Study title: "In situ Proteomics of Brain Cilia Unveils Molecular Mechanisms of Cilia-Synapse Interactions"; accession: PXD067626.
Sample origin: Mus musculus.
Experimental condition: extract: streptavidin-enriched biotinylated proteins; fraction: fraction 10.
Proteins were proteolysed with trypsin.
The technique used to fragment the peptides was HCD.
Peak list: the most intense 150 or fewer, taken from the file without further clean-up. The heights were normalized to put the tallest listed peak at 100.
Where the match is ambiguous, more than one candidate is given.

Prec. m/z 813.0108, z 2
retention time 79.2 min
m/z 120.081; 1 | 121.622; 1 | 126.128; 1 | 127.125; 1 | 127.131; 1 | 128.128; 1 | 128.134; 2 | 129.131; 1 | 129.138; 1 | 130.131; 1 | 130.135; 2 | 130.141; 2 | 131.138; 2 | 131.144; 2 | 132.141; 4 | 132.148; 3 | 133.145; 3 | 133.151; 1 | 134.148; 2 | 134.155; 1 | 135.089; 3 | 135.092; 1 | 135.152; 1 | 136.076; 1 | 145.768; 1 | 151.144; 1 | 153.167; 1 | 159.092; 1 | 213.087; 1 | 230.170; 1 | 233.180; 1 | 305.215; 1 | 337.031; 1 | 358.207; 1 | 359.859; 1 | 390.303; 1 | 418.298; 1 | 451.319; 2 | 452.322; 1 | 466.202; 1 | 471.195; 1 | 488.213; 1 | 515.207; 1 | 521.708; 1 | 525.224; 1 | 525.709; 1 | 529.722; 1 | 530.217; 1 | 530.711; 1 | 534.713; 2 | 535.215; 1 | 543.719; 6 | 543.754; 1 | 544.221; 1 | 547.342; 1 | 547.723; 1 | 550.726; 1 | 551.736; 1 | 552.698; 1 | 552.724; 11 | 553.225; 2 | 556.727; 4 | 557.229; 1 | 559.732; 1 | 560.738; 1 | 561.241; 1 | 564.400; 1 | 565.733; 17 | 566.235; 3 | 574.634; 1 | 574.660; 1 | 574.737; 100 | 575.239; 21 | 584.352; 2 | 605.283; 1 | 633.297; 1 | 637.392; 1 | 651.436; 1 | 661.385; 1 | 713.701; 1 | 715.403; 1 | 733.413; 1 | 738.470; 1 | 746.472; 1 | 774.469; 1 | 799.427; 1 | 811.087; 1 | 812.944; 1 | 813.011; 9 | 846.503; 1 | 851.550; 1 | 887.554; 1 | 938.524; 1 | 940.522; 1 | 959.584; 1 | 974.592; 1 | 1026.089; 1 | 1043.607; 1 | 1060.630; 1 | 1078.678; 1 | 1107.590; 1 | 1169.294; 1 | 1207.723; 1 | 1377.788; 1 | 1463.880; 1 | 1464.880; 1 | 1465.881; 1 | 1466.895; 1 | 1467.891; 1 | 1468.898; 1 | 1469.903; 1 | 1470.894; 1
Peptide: [TMTpro]-LENIISSLK[TMTpro] (fairly confident, 90%)
Molecular formula: C61[13C]14H131N13[15N]4O21
Calculated mass: 1624.0057 Da
Precursor mass error: +0.9 ppm
Intensity explained: 20%
Cleavages seen: 8 of 8
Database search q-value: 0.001
Protein's organism: Mus musculus
What each peak is:
mz,ion
126.128,reporter
127.125,reporter
127.131,reporter
128.128,reporter
128.134,reporter
129.131,reporter
129.138,reporter
130.131,reporter
130.135,reporter
130.141,reporter
131.138,reporter
131.144,reporter
132.141,reporter
132.148,reporter
133.145,reporter
133.151,reporter
134.148,reporter
134.155,reporter
135.152,reporter
305.215,tag ion
390.303,a1
418.298,b1
451.319,y1
452.322,y1 iso1
547.342,b2
564.400,y2
651.436,y3
661.385,b3
738.470,y4
746.472,a4
774.469,b4
813.011,p++
851.550,y5
887.554,b5
974.592,b6
1043.607,b7-H2O
1078.678,y7
1207.723,y8